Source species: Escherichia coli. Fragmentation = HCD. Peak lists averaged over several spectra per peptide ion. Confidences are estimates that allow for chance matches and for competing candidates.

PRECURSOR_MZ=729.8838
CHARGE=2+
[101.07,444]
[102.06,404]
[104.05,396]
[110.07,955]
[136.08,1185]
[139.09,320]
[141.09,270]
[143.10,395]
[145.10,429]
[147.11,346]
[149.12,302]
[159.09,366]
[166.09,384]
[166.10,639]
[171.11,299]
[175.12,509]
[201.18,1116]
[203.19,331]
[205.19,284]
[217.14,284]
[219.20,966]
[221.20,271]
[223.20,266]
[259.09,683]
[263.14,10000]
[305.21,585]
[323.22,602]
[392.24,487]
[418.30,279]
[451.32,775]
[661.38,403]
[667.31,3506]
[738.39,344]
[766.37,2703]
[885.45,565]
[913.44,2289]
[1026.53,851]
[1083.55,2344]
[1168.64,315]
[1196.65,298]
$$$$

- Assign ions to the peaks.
  166.09 y1, 171.11 LG internal, 263.14 y2, 305.21 intact tag, 392.24 b1, 667.31 b3, 738.39 a4, 766.37 b4, 885.45 a5, 913.44 b5, 1026.53 b6, 1083.55 b7, 1168.64 a8, 1196.65 b8

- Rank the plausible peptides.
  [iTRAQ8plex]-SC[Carbamidomethyl]DVFLGLPF
Confidence: 99%
Runners-up: none

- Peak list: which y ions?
  y1 and y2.

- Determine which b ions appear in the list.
  b1, b3, b4, b5, b6, b7 and b8.